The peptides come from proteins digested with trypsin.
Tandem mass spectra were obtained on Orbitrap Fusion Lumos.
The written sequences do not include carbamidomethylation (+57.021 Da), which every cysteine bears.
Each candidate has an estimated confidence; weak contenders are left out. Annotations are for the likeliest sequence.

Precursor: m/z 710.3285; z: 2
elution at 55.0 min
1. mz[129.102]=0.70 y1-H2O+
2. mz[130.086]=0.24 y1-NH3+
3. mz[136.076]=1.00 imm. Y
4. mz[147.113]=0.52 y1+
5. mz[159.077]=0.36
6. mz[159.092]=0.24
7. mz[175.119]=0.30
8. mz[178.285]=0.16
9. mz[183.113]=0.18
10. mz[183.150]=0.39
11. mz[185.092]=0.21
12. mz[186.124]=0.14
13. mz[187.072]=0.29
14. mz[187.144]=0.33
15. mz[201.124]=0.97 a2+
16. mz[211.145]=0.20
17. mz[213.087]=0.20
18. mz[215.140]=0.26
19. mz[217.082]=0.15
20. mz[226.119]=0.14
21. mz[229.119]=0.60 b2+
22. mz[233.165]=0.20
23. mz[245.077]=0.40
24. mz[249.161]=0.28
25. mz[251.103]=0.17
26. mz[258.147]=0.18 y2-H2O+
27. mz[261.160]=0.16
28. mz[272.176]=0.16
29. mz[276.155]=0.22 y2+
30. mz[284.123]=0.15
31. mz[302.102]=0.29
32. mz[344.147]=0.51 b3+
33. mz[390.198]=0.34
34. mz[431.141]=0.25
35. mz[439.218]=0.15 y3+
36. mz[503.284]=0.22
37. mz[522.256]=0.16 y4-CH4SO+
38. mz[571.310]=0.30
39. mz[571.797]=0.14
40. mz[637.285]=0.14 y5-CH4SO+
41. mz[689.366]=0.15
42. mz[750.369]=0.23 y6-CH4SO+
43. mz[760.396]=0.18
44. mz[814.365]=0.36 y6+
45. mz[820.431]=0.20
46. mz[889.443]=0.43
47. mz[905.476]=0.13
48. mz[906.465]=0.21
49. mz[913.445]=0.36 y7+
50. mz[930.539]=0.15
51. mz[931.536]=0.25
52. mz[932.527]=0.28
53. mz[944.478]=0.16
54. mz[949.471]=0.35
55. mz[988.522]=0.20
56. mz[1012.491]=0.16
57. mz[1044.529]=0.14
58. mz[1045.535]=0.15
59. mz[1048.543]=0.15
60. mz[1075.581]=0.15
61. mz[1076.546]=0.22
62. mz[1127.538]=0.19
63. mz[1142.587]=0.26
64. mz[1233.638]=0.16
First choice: DLDYVLDM(+15.99)YEK (0.90)
Mods: oxidation on M8
Molecular formula: C63H94N12O23S
Explained intensity: 37%
Cleavages seen: 7 of 10
Likely also present: DADEVEAWINEK, 2+, precursor 709.83. Ions: 187.072 -> b2+, 390.198 -> y3+, 431.141 -> b4+, 503.284 -> y4+, 689.366 -> y5+, 760.396 -> y6+, 889.443 -> y7+